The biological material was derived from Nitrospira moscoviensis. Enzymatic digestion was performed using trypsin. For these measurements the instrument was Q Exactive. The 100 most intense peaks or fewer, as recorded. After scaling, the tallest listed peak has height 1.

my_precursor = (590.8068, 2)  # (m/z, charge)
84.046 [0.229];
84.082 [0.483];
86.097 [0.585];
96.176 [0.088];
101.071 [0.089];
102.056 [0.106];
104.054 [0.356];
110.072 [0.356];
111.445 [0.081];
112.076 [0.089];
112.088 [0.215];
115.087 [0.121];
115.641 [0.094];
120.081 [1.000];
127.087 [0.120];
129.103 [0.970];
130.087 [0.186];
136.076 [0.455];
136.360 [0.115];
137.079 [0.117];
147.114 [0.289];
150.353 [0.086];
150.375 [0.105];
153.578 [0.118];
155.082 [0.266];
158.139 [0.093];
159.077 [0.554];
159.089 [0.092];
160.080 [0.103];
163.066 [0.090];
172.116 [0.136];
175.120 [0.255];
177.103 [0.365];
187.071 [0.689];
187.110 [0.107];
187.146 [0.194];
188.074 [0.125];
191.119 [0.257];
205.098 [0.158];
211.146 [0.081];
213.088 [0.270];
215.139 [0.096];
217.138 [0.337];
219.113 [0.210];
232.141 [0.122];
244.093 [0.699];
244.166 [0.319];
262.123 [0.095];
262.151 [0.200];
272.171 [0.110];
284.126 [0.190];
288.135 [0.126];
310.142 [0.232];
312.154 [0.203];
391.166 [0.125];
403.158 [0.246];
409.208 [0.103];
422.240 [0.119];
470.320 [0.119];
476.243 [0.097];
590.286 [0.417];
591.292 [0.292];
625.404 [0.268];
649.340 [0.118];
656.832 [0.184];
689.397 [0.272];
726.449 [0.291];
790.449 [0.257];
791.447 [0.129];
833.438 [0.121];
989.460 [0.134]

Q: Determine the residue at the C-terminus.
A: Lysine (K).

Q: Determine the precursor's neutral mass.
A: 1179.599 Da, found by subtracting 1.00728 from the m/z and multiplying the difference by 2.

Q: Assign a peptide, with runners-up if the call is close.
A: DAGFTGPLM(+15.99)KK
Probability correct: 99%
Next best: n/a

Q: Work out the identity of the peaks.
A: immonium K-NH3 84.082; immonium L/I 86.097; immonium M 104.054; immonium F 120.081; y1-H2O 129.103; y1-NH3 130.087; y1 147.114; a2 159.077; a2 M+1 160.080; b2 187.071; b2 M+1 188.074; b3 244.093; b4 391.166; y3 422.240; y6-CH4SO 625.404; y6 689.397; y7-CH4SO 726.449; y7 790.449; y7 M+1 791.447

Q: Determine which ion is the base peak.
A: The ion immonium F gives the peak at m/z 120.081; it corresponds to the immonium ion of phenylalanine.

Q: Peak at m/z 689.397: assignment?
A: Ion y6 is the peak at m/z 689.397: the last 6 residues (GPLMKK), charge 1+.